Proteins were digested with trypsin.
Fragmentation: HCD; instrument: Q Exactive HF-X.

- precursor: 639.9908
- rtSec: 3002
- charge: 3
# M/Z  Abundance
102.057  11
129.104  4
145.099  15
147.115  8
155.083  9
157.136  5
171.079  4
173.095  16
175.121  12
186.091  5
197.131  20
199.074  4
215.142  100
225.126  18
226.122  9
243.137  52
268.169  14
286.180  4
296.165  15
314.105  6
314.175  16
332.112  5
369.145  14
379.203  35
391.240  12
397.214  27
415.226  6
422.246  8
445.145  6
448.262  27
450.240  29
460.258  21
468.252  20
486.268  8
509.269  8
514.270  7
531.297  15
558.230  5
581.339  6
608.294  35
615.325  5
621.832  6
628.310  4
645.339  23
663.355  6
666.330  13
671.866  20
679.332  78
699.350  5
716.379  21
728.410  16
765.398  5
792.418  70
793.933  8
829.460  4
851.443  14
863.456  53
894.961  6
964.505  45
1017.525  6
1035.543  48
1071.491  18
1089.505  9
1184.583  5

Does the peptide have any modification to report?
No modification to report.

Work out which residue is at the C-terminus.
Arginine, i.e. R.

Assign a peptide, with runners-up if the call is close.
1) ESDMILRDEIANAGLDR [confident]

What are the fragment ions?
m/z 175.121: y1
m/z 460.258: y4
m/z 531.297: y5
m/z 645.339: y6
m/z 716.379: y7
m/z 829.460: y8
m/z 615.325: y11^2
m/z 671.866: y12^2
m/z 728.410: y13^2
m/z 793.933: y14^2
m/z 851.443: y15^2
m/z 894.961: y16^2
m/z 332.112: b3
m/z 1089.505: b9
m/z 514.270: y5-NH3
m/z 628.310: y6-NH3
m/z 699.350: y7-NH3
m/z 663.355: y12-NH3^2
m/z 199.074: b2-H2O
m/z 314.105: b3-H2O
m/z 445.145: b4-H2O
m/z 558.230: b5-H2O
m/z 1071.491: b9-H2O
m/z 1184.583: b10-H2O
m/z 102.057: a1
Likely interfering peptide: ELATALAC(+57.02)GPFK (2+), giving y1 147.115, b2 243.137, b3 314.175, y3 391.240, b4 415.226, y4 448.262, y5 608.294, y6 679.332, y7 792.418, y8 863.456, y9 964.505, y10 1035.543